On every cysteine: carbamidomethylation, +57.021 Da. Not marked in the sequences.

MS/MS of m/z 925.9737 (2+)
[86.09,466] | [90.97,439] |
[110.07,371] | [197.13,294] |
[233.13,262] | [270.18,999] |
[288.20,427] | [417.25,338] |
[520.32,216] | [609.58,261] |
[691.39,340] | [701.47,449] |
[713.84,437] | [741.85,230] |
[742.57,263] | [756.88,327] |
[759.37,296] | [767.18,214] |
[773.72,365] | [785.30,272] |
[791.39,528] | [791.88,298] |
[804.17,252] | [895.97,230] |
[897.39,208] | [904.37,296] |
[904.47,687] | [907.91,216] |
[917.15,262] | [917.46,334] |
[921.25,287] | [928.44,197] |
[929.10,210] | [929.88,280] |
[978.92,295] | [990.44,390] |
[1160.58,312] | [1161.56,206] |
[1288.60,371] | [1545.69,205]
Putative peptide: unassigned
Precursor neutral mass: 1849.933 Da

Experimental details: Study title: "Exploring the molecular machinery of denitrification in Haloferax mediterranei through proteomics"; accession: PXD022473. Taxon: Haloferax mediterranei ATCC 33500. Experimental condition: strain: R-4 (ATCC 33500); material: membrane fraction (detergent micelles); genotype: wild type; treatment: anaerobic with 50 mM nitrate (denitrifying); time: 6 days anaerobic incubation; medium: 20% salt water with 0.5% yeast extract; extract: Triton X-100 solubilised membrane proteins; method: reversed-phase peptide LC, positive ESI QTOF, Auto MS/MS. The digest was prepared with trypsin. Precursors were fragmented using CID.